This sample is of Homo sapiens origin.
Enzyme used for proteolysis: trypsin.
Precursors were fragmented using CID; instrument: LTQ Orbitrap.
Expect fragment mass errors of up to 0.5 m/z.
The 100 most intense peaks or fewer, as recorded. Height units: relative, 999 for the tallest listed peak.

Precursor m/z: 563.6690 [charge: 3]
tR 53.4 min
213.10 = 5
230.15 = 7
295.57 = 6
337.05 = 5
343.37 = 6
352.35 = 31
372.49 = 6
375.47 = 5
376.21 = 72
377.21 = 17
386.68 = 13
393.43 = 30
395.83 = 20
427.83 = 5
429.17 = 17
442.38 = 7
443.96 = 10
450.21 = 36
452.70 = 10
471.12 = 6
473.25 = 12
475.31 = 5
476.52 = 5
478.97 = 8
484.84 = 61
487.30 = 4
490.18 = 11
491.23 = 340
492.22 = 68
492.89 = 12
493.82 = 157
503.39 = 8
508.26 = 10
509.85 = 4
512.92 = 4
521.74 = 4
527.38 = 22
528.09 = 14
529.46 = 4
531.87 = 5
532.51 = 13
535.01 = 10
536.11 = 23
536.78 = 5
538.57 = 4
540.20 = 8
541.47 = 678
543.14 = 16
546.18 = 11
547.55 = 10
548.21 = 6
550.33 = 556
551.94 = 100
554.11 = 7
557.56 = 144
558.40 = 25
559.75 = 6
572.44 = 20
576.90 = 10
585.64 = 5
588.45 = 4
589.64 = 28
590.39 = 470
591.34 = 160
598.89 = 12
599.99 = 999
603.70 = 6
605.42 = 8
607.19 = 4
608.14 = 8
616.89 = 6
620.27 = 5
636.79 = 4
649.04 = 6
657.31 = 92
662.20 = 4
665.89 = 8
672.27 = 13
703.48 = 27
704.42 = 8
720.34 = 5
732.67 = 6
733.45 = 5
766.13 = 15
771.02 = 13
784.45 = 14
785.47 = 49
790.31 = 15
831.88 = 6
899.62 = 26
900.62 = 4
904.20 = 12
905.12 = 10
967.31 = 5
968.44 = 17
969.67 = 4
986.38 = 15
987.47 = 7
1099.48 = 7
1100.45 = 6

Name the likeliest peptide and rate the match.
1) [TMT6plex]-SIQNLNSLVDK[TMT6plex]: 99%

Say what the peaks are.
376.21 [y1+], 491.23 [y2+], 590.39 [y3+], 703.48 [y4+], 352.35 [y4++], 395.83 [y5++], 785.47 [b5+], 393.43 [b5++], 899.62 [b6+], 450.21 [b6++], 493.82 [b7++], 550.33 [b8++], 599.99 [b9++], 657.31 [b10++], 572.44 [y3-H2O+], 484.84 [b7-H2O++], 541.47 [b8-H2O++], 377.21 [y1+ M+1], 492.22 [y2+ M+1], 591.34 [y3+ M+1], 704.42 [y4+ M+1], 900.62 [b6+ M+1]

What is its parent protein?
Protection of telomeres protein 1 (POT1, Q9NUX5), residues 511 to 521.